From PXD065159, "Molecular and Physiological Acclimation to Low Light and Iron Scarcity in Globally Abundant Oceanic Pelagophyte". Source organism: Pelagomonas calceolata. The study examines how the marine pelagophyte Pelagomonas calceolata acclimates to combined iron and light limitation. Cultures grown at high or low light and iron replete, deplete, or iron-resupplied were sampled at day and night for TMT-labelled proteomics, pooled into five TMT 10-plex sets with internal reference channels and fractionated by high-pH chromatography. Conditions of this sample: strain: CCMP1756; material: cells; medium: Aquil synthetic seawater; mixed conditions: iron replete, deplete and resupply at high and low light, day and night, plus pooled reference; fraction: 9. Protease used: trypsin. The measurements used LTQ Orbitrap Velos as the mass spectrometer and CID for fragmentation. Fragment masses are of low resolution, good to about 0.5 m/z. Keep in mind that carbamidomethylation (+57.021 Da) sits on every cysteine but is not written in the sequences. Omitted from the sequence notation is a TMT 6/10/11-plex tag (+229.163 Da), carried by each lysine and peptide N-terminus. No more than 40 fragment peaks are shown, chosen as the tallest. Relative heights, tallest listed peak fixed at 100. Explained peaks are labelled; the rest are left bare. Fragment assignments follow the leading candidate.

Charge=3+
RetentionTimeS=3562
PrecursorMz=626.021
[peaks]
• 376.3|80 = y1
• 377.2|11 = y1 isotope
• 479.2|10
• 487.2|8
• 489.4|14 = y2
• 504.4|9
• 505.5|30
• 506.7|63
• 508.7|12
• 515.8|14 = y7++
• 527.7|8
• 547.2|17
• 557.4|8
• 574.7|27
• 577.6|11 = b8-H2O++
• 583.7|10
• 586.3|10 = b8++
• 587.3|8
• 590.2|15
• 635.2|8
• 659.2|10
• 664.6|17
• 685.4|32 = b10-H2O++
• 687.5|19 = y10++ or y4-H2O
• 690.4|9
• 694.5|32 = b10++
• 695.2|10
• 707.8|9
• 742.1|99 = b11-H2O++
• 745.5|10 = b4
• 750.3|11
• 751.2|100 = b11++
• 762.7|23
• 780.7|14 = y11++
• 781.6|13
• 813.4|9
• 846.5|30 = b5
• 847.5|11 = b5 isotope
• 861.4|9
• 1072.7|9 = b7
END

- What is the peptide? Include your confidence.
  {"SWLETPEVDTIK": 0.99}

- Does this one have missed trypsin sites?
  No missed cleavages.